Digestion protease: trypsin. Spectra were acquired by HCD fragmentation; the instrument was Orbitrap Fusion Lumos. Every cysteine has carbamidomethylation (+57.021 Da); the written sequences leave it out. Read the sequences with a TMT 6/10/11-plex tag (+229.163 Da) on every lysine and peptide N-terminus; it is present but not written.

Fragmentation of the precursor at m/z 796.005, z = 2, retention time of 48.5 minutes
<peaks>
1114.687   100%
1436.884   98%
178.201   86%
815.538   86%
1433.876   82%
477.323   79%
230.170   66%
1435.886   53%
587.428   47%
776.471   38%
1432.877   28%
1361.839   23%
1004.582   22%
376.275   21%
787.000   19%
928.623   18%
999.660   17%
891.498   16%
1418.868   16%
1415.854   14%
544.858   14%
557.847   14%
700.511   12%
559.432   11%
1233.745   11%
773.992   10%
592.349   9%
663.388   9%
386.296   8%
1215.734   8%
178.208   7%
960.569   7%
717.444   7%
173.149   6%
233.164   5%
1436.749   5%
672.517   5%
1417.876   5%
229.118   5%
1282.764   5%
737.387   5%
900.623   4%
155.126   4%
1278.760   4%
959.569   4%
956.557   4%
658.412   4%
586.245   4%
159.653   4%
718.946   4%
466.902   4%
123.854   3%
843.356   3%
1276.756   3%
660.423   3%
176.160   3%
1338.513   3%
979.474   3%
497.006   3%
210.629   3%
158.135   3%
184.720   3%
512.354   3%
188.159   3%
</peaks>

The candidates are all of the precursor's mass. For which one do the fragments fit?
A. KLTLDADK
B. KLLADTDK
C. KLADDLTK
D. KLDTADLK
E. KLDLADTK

Answer: E, KLDLADTK. The matched b and y ions number 6 for A, 8 for B, 9 for C, 8 for D and 15 for E.

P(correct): 0.99
Marked peaks:
- int(LD), 229.12
- intact tag, 230.17
- y1, 376.28
- y2, 477.32
- b6(2+), 557.85
- a1, 559.43
- b1, 587.43
- y3, 592.35
- y4, 663.39
- a2, 672.52
- b2, 700.51
- y5, 776.47
- prec-H2O(2+), 787.00
- b3, 815.54
- y6, 891.50
- a4, 900.62
- b4, 928.62
- b5, 999.66
- y7, 1004.58
- b6, 1114.69
- b7, 1215.73